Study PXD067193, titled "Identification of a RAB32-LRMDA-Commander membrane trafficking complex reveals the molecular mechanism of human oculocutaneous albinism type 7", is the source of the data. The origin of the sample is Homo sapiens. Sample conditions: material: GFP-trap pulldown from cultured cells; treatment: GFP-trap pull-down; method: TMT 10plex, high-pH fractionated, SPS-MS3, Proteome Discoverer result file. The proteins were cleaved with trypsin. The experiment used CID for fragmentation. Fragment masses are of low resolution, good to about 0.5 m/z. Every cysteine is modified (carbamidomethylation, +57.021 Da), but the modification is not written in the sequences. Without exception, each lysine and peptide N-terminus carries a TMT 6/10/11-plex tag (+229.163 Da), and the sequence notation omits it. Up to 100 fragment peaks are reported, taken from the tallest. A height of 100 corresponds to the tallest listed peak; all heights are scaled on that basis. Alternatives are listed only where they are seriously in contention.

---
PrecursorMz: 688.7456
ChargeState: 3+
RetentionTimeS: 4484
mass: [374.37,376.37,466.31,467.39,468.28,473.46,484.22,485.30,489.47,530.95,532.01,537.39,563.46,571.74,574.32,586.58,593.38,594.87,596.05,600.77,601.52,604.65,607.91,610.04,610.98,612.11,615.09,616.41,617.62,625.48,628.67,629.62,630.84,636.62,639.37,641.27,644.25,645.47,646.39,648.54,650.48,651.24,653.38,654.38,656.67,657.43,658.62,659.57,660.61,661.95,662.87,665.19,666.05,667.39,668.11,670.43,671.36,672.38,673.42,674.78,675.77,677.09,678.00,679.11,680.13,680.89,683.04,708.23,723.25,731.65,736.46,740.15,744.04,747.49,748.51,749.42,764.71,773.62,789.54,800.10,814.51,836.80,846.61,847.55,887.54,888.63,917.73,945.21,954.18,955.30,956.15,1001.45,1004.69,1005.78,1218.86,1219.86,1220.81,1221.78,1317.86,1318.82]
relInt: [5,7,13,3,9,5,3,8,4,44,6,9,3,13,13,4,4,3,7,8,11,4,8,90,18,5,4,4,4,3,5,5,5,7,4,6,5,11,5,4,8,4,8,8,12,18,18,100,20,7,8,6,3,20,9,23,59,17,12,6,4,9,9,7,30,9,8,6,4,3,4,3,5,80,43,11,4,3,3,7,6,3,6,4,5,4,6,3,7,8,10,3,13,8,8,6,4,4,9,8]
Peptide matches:
* KASSLDSAVPIAPPPR | 0.99
PTMs: only the fixed ones | Calculated monoisotopic mass: 2063.2145 Da | Matched intensity: 44% | Bond coverage: 8 of 15 | From protein: E3 ubiquitin-protein ligase SH3RF1 (SH3RF1, Q7Z6J0) | Residues the ladder does not order: K1-A2, S3-D6, P13-R16
Ion assignments: 466.31 y4, 467.39 y4 13C, 530.95 b6^2+, 537.39 y5, 574.32 b7^2+, 607.91 y12-H2O^2+, 610.04 b8^2+, 650.48 y6, 658.62 b2, 659.57 b9^2+, 747.49 y7, 748.51 y7 13C, 800.10 b12^2+, 846.61 y8, 847.55 y8 13C, 1004.69 y10, 1005.78 y10 13C, 1218.86 b8, 1219.86 b8 13C, 1317.86 b9, 1318.82 b9 13C